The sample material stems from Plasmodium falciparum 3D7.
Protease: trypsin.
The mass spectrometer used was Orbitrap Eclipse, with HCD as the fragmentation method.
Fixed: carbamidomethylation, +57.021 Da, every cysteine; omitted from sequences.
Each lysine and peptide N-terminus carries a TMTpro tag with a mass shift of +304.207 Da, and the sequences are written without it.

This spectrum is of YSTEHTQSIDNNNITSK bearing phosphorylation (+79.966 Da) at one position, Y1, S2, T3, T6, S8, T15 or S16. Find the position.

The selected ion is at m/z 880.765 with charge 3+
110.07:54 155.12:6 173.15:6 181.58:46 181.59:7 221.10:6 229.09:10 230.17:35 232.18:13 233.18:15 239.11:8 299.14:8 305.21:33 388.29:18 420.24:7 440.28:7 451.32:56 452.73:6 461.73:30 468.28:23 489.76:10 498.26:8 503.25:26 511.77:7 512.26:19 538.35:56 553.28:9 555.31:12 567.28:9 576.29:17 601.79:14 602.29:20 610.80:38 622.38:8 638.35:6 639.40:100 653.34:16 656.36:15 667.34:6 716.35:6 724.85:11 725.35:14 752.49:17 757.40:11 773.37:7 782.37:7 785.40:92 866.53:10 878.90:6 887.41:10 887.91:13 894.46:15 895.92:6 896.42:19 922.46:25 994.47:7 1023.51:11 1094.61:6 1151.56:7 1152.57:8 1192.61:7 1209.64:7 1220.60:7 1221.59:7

Site: S8. Peptide: YSTEHTQS(ph)IDNNNITSK. When tested against b6^2+ at 512.26, b7^2+ at 576.29 and b6 at 1023.51, the placement at S8 holds and the placement at T6 does not. When tested against b5^2+ at 461.73, b4 at 785.40 and b5 at 922.46, the placement at S8 holds and the placement at T3 does not. For b5^2+ at 461.73, b4 at 785.40 and b5 at 922.46, S8 gives a match and placement on S2 gives none.

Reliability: firm
Annotated peaks: 451.32: y1, 538.35: y2, 639.40: y3, 752.49: y4, 866.53: y5, 1094.61: y7, 1209.64: y8, 468.28: b1, 555.31: b2, 656.36: b3, 785.40: b4, 922.46: b5, 461.73: b5^2+, 1023.51: b6, 512.26: b6^2+, 1151.56: b7, 576.29: b7^2+, 1192.61: y8-NH3, 638.35: b3-H2O, 452.73: b5-H2O^2+, 503.25: b6-H2O^2+, 567.28: b7-H2O^2+, 1220.60: b8-H3PO4, 610.80: b8-H3PO4^2+, 667.34: b9-H3PO4^2+, 724.85: b10-H3PO4^2+, 895.92: b13-H3PO4^2+, 440.28: a1, 757.40: a4, 894.46: a5, 221.10: int(HT-H2O), 229.09: int(NN), 239.11: int(HT), 110.07: imm H, 305.21: intact tag, 725.35: b10-H3PO4^2+ isotope, 1152.57: b7 isotope